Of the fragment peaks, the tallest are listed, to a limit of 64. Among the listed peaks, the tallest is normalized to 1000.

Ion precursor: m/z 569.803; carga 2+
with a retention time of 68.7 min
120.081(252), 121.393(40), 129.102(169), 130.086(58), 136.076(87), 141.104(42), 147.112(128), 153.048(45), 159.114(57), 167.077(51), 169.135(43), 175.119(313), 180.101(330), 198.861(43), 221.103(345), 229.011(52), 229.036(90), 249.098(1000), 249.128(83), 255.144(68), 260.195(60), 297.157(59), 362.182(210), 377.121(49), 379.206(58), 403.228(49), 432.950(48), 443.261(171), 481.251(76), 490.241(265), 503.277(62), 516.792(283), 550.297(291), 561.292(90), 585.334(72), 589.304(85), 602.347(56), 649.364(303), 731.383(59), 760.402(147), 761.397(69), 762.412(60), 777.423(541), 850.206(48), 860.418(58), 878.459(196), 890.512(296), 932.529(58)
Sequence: [Gln->pyro-Glu]-QHIQVFIDR (0.99)
Formula: C52H79N15O14; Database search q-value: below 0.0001; Protein: ATP-binding cassette sub-family F member 3 (ABCF3, Q9NUQ8); Protein's organism: Homo sapiens
Fragment matches:
- y1, 175.119
- y3, 403.228
- y4, 550.297
- y5, 649.364
- y6, 777.423
- y7, 890.512
- b2, 249.098
- b3, 362.182
- b4, 490.241
- b5, 589.304
- y6-NH3, 760.402
- a2, 221.103
- prec-NH3^2, 561.292
- int HIQ, 379.206
- Imm-F, 120.081

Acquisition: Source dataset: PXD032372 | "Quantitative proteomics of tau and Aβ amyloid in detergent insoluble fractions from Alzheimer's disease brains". Sample organism: Homo sapiens. Enzymatic digestion was performed using trypsin. The mass spectrometer used was Orbitrap Eclipse, with HCD as the fragmentation method.